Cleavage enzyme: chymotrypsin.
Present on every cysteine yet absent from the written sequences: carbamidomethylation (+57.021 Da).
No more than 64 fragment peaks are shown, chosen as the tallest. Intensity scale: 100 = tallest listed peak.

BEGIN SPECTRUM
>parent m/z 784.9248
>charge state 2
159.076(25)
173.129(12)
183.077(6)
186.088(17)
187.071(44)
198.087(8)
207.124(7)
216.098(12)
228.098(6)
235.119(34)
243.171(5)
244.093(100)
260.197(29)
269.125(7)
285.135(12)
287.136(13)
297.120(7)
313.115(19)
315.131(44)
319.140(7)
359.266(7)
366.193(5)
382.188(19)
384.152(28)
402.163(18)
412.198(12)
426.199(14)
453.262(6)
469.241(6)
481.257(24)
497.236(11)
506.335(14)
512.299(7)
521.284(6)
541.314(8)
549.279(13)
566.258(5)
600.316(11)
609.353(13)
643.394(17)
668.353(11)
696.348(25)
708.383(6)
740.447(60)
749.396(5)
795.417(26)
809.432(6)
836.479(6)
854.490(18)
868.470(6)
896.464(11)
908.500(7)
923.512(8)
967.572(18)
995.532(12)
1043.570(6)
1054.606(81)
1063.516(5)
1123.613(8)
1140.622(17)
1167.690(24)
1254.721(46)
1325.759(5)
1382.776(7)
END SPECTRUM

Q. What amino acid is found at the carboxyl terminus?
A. Leucine or isoleucine (L/I)

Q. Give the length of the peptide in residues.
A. The peptide is 15 residues long.

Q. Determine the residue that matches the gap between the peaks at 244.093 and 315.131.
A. That is a gap of 71.038, so it matches alanine (A) (residue mass 71.037).

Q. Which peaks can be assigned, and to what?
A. 159.076 [a2]; 187.071 [b2]; 207.124 [int(PH-CO)]; 216.098 [a3]; 235.119 [int(PH)]; 243.171 [y2-NH3]; 244.093 [b3]; 260.197 [y2]; 285.135 [int(HF)]; 287.136 [a4]; 297.120 [b4-H2O]; 315.131 [b4]; 359.266 [y3]; 382.188 [int(PHF)]; 384.152 [b5-H2O]; 402.163 [b5]; 481.257 [int(PHFV)]; 497.236 [b6-H2O]; 506.335 [y4]; 512.299 [int(HFVK)]; 609.353 [int(PHFVK)]; 643.394 [y5]; 740.447 [y6]; 854.490 [y7]; 967.572 [y8]; 1054.606 [y9]; 1063.516 [b11]; 1167.690 [y10]; 1254.721 [y11]; 1325.759 [y12]; 1382.776 [y13]

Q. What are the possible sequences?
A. DAGASISLNPHFVKL
How sure: firm
Next best: none found

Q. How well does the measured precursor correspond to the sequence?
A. The calculated value is m/z 784.9252, and the resulting error is -0.5 ppm.

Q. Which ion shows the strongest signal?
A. The ion b3 accounts for m/z 244.093: the first 3 residues (DAG), charge 1+.